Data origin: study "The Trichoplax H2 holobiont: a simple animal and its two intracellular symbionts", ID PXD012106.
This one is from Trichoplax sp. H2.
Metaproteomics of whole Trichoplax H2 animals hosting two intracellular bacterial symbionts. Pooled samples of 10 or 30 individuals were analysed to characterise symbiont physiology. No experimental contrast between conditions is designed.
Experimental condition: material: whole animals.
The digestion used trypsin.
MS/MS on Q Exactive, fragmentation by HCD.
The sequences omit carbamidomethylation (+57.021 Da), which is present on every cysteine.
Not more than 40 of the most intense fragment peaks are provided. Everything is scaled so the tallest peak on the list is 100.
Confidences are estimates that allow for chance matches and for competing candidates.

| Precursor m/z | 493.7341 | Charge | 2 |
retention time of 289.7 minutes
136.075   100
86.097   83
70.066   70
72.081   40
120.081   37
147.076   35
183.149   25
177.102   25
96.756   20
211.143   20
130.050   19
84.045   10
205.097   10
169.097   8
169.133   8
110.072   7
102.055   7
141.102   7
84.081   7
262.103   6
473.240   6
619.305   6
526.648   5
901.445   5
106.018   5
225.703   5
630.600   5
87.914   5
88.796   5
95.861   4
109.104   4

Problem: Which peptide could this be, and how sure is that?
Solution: GFYPIFDQ
Chance of being right: 95%
Other candidates: none close

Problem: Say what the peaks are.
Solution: 70.066 Imm-P; 84.045 Imm-Q-NH3; 86.097 Imm-L/I; 120.081 Imm-F; 130.050 y1-NH3; 136.075 Imm-Y; 147.076 y1; 177.102 a2; 183.149 internal PI-CO; 205.097 b2; 211.143 internal PI; 262.103 y2; 473.240 internal PIFD; 619.305 y5

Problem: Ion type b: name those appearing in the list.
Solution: b2.

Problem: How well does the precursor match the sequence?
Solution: Using the theoretical m/z of 493.7345, one obtains an error of -0.9 ppm.